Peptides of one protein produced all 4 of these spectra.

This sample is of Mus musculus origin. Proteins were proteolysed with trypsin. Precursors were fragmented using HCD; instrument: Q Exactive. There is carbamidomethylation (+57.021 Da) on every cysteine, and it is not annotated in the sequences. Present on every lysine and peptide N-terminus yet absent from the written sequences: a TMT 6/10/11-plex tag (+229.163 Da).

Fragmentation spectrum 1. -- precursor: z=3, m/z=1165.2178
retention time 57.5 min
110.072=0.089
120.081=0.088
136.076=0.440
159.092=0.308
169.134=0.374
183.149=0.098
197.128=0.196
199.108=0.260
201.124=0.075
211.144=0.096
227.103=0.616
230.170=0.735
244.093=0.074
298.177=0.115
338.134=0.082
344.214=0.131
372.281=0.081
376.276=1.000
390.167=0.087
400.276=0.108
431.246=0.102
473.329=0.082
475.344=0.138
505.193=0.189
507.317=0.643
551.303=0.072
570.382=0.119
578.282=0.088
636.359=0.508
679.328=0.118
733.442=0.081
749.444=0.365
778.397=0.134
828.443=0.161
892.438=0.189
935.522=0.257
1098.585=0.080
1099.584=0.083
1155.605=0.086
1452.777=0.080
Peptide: NSM[Oxidation]TVNWEEPEYDGGSPVTGYWLEMK
P(correct): 99%
Close rivals: none close
Annotated peaks:
y(1): 376.276
y(2): 507.317
y(3): 636.359
y(4): 749.444
y(5): 935.522
y(6): 1098.585
y(7): 1155.605
y(10): 1452.777
b(1): 344.214
b(2): 431.246
b(3): 578.282
b(4): 679.328
b(5): 778.397
b(6): 892.438
b(6)-CH4SO: 828.443
internal-PV-CO: 169.134
internal-PV: 197.128
internal-EP-CO: 199.108
internal-TV: 201.124
internal-EP: 227.103
internal-PVT: 298.177
internal-PEY: 390.167
internal-PEYD: 505.193
imm(Y): 136.076
imm(W): 159.092
whole tag: 230.170
y(6)+i: 1099.584

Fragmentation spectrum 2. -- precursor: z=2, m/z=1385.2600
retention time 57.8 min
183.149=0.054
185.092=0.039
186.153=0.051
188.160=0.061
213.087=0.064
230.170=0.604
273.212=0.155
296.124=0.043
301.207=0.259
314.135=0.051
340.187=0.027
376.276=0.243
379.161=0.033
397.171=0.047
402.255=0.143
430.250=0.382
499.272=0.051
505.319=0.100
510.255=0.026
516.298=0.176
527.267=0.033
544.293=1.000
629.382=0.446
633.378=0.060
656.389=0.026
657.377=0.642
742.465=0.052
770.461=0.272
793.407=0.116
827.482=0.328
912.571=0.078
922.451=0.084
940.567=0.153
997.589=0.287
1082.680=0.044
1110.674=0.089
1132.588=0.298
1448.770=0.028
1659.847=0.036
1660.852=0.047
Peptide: AENIIGLGLPDTTIPIECQEK
P(correct): 99%
Close rivals: none close
Annotated peaks:
y(1): 376.276
y(2): 505.319
y(3): 633.378
y(4): 793.407
y(5): 922.451
y(7): 1132.588
y(12): 1659.847
b(1): 301.207
b(2): 430.250
b(3): 544.293
b(4): 657.377
b(5): 770.461
b(6): 827.482
b(7): 940.567
b(8): 997.589
b(9): 1110.674
b(3)-NH3: 527.267
a(1): 273.212
a(2): 402.255
a(3): 516.298
a(4): 629.382
a(5): 742.465
a(7): 912.571
a(9): 1082.680
internal-PD-CO: 185.092
internal-PD: 213.087
internal-PDT-H2O: 296.124
internal-PDT: 314.135
internal-PIE: 340.187
whole tag: 230.170
y(12)+i: 1660.852

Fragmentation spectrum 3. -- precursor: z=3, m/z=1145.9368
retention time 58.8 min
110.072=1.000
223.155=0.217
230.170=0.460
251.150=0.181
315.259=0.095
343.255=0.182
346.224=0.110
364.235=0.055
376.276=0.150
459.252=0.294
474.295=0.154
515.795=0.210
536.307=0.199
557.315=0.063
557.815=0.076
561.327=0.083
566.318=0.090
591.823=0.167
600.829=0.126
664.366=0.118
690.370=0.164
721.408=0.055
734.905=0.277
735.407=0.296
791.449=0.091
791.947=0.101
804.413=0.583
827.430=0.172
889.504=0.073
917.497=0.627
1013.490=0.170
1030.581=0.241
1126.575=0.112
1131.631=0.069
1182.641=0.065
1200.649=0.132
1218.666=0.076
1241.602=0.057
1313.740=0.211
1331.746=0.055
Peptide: IMSENLLTSIHILNVDTADIGEYQCK
P(correct): 99%
Close rivals: none close
Annotated peaks:
y(1): 376.276
y(2): 536.307
y(3): 664.366
y(4): 827.430
y(6): 1013.490
y(7): 1126.575
y(8): 1241.602
b(1): 343.255
b(2): 474.295
b(3): 561.327
b(4): 690.370
b(5): 804.413
b(6): 917.497
b(7): 1030.581
b(8): 1131.631
b(9): 1218.666
b(10): 1331.746
b(11)²⁺: 734.905
b(12)²⁺: 791.449
b(9)-H2O: 1200.649
b(10)-H2O: 1313.740
a(1): 315.259
a(6): 889.504
internal-IH-CO: 223.155
internal-IH: 251.150
internal-IHI: 364.235
imm(H): 110.072
whole tag: 230.170
b(11)²⁺+i: 735.407
b(12)²⁺+i: 791.947

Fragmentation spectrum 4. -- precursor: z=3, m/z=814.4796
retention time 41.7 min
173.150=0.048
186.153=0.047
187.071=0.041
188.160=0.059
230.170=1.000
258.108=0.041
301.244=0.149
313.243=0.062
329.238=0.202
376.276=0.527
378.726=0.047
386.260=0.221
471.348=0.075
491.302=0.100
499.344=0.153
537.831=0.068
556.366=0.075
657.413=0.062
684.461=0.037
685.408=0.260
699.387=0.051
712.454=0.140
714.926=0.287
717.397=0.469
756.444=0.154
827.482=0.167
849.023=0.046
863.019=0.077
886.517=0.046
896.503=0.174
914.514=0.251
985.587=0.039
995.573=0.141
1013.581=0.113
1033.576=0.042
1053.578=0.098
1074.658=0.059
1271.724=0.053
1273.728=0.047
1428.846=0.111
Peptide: VGLGEAASVPGTVKPEDK
P(correct): 99%
Close rivals: none close
Annotated peaks:
y(1): 376.276
y(2): 491.302
y(4): 717.397
y(5): 1074.658
y(5)²⁺: 537.831
y(9): 1428.846
y(9)²⁺: 714.926
b(1): 329.238
b(2): 386.260
b(3): 499.344
b(4): 556.366
b(5): 685.408
b(6): 756.444
b(7): 827.482
b(8): 914.514
b(9): 1013.581
b(14)²⁺: 863.019
b(17)²⁺: 1033.576
y(4)-H2O: 699.387
b(8)-H2O: 896.503
b(9)-H2O: 995.573
a(1): 301.244
a(3): 471.348
a(5): 657.413
a(8): 886.517
a(9): 985.587
internal-GE: 187.071
internal-GEA: 258.108
internal-PGTVK: 712.454
whole tag: 230.170

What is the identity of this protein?
Titin (Ttn, A2ASS6).